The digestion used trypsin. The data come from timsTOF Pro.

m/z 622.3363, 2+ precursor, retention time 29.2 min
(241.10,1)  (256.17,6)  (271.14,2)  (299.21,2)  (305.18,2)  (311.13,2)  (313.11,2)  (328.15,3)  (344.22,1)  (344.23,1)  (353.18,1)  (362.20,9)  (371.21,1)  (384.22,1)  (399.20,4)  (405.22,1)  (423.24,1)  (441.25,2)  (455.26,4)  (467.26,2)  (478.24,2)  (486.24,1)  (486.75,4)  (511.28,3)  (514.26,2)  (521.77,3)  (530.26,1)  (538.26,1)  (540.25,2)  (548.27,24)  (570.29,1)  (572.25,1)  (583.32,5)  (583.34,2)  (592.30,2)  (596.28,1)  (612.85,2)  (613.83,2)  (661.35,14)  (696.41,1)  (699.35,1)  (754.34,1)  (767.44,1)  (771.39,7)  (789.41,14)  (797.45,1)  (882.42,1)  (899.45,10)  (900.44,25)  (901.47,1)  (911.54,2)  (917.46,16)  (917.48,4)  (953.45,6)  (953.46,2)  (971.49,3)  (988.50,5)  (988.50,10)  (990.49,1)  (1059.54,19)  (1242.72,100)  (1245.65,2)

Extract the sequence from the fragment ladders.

The 2+ precursor ion, m/z 622.3363, has neutral mass 1242.658 Da.

y series | from C-terminus | start H2O + H+ (19.018):
y? 305.18: +286.16 = a stretch of undetermined residues
y? 362.20: +57.02 = G
y? 548.27: +186.07 = a mass that would fit W, or A + D, or E + G
y? 661.35: +113.08 = L/I
y? 789.41: +128.06 = Q
y? 917.46: +128.05 = Q
y? 988.50: +71.04 = A
y? 1059.54: +71.04 = A
Step from the last y ion to MH+: 184.13 = a mass that would fit A + L/I

The b series goes from the N-terminus, and its starting value is a proton (1.007):
b? 256.17: +255.16 = a mass that would fit R + V
b? 455.26: +199.09 = a mass that would fit A + Q
b? 583.32: +128.06 = Q
b? 696.41: +113.09 = L/I
b? 767.44: +71.03 = A

Joining the ladders at b 767.44 and y 362.20: 115.03 = D

These steps get as far as [gap 184.13]AAQQLADG[gap 286.16], leaving the gaps open. L is written for L/I.

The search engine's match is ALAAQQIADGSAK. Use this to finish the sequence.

The gap of 184.13 is AL, calculated 184.121.
The gap of 286.16 is SAK, calculated 286.164.
The peptide's calculated mass is 1242.657 Da.

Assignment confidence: high, 99%
Identified fragments: [(256.17, "b3"), (271.14, "internal AAQ"), (305.18, "y3"), (362.20, "y4"), (384.22, "internal LAAQ"), (399.20, "internal AAQQ"), (455.26, "b5"), (486.24, "y10-NH3++"), (521.77, "y11-NH3++"), (530.26, "y6-H2O"), (548.27, "y6"), (583.32, "b6"), (613.83, "precursor-NH3++"), (661.35, "y7"), (696.41, "b7"), (767.44, "b8"), (789.41, "y8"), (899.45, "y9-H2O"), (900.44, "y9-NH3"), (917.46, "y9"), (971.49, "y10-NH3"), (988.50, "y10"), (1059.54, "y11")]